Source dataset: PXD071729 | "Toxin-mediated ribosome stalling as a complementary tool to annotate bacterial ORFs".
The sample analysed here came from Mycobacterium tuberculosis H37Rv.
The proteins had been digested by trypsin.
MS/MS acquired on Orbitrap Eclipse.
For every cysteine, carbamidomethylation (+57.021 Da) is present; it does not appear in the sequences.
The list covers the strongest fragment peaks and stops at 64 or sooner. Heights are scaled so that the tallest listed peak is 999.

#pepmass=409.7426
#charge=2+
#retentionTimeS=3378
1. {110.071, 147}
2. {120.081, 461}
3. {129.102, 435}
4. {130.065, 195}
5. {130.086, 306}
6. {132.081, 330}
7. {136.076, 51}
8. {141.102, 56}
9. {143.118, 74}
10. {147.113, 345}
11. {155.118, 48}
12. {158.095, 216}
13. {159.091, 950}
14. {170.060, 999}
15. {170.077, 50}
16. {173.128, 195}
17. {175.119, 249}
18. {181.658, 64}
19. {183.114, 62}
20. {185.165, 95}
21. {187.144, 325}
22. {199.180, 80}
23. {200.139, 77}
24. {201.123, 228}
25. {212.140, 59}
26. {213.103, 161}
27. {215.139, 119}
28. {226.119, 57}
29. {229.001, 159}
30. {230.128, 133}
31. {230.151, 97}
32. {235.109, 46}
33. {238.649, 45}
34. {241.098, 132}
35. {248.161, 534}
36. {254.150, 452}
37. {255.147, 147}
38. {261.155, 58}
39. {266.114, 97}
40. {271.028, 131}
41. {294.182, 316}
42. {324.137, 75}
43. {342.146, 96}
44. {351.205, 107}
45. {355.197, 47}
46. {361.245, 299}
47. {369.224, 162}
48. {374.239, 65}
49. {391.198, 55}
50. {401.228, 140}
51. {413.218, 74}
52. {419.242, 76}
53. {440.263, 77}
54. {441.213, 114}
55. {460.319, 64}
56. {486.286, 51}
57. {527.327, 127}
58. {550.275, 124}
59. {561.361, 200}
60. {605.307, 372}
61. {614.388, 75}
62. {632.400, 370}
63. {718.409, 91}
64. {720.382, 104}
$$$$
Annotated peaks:
m/z 147.113: y1 +K
m/z 248.161: y2 +T
m/z 361.245: y3 +I
m/z 561.361: y5 +TV
m/z 632.400: y6 +A
m/z 129.102: y1-H2O
m/z 130.086: y1-NH3
m/z 230.151: y2-H2O
m/z 614.388: y6-H2O
m/z 230.128: a2
m/z 401.228: precursor-NH3(2+)
m/z 159.091: immonium W
Putative peptide: WATVITK
Est. probability: 0.99
PTMs: none | Molecular formula: C39H63N9O10 | Precursor mass error: +1.0 ppm | Explained intensity: 33% | Bond coverage: 5 of 6 | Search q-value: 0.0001 | Species: Mycobacterium tuberculosis | Measured neutral mass: 817.471 Da